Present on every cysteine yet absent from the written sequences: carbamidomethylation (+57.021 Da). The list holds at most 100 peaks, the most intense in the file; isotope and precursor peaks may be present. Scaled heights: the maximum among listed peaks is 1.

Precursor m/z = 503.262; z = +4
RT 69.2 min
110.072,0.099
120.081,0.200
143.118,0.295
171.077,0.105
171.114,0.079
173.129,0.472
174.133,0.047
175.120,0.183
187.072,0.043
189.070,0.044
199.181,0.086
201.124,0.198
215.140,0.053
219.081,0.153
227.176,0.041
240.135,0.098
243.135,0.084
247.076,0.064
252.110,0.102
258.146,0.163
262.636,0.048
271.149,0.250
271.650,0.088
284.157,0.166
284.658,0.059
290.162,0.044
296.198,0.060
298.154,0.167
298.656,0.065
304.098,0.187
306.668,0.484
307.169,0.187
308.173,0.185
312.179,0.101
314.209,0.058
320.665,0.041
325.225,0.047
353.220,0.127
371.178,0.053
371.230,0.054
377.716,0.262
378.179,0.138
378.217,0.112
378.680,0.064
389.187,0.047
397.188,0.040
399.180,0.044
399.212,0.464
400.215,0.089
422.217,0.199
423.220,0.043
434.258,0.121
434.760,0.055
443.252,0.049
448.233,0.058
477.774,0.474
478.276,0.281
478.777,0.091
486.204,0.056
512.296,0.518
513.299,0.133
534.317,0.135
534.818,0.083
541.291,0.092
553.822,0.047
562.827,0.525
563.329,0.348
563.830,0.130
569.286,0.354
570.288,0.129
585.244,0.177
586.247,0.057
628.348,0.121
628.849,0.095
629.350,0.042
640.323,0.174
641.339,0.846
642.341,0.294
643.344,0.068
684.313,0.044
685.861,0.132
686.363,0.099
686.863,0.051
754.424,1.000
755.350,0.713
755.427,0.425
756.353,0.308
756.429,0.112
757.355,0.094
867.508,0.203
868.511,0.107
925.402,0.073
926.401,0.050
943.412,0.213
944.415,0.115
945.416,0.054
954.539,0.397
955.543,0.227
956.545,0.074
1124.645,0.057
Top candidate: AVHNFADMGLSILEISHR
Confidence: almost certain, 99%
Modifications: none
Share of listed intensity explained: 85%
Backbone bonds with an ion: 15 of 17
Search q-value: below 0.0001
Order not shown by the fragments: A1-V2, H3-N4
Annotation: 754.424 -> y6, 641.339 -> y5, 755.350 -> b7, 562.827 -> y10++, 512.296 -> y4, 477.774 -> y8++, 173.129 -> internal LS-CO, 399.212 -> y3, 755.427 -> y6 M+1, 954.539 -> y8, 569.286 -> b5, 563.329 -> y10++ M+1, 756.353 -> b7 M+1, 143.118 -> a2, 642.341 -> y5 M+1, 478.276 -> y8++ M+1, 377.716 -> y6++, 955.543 -> y8 M+1, 943.412 -> b9, 867.508 -> y7, 120.081 -> F immonium, 422.217 -> b4, 201.124 -> internal LS, 304.098 -> internal DMG, 175.120 -> y1, 640.323 -> b6, 258.146 -> internal GLS, 219.081 -> internal DM-CO, 378.179 -> b7++, 534.317 -> y9++, 513.299 -> y4 M+1, 685.861 -> y12++, 563.830 -> y10++ M+2, 570.288 -> b5 M+1, 628.348 -> y11++, 434.258 -> y7++, 944.415 -> b9 M+1, 378.217 -> y6++ M+1, 756.429 -> y6 M+2, 868.511 -> y7 M+1, 252.110 -> internal HN, 312.179 -> y2, 686.363 -> y12++ M+1, 110.072 -> H immonium, 240.135 -> internal GLS-H2O, 628.849 -> y11++ M+1, 757.355 -> b7 M+2, 541.291 -> a5, 478.777 -> y8++ M+2, 400.215 -> y3 M+1, 199.181 -> internal IL-CO, 243.135 -> internal LE, 534.818 -> y9++ M+1, 171.114 -> b2, 956.545 -> y8 M+2, 925.402 -> b9-H2O, 643.344 -> y5 M+2, 378.680 -> b7++ M+1, 247.076 -> internal DM, 296.198 -> internal LSI-H2O, 314.209 -> internal LSI, 1124.645 -> y10, 434.760 -> y7++ M+1, 945.416 -> b9 M+2, 371.230 -> internal GLSI, 215.140 -> internal LE-CO, 686.863 -> y12++ M+2, 926.401 -> b9-H2O M+1, 443.252 -> internal SILE, 553.822 -> y10-H2O++, 174.133 -> internal LS-CO M+1, 389.187 -> internal MGLS, 290.162 -> b3-H2O, 189.070 -> internal MG, 399.180 -> internal HNF, 187.072 -> internal AD, 423.220 -> b4 M+1, 629.350 -> y11++ M+2, 320.665 -> b6++, 227.176 -> internal IL

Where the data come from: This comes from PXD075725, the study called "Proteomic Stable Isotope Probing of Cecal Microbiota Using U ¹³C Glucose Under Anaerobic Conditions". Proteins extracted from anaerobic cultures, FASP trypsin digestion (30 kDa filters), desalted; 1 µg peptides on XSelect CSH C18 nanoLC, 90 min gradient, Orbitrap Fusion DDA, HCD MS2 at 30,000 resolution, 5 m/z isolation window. Sample details: organism: mouse cecal microbiota; treatment: 100% U-13C glucose labelling; medium: deoxygenated M9 medium with 0.3 g/L sodium thioglycolate; setting: anaerobic incubation. Digested with trypsin. Instrument and fragmentation method: Orbitrap Fusion Lumos, HCD.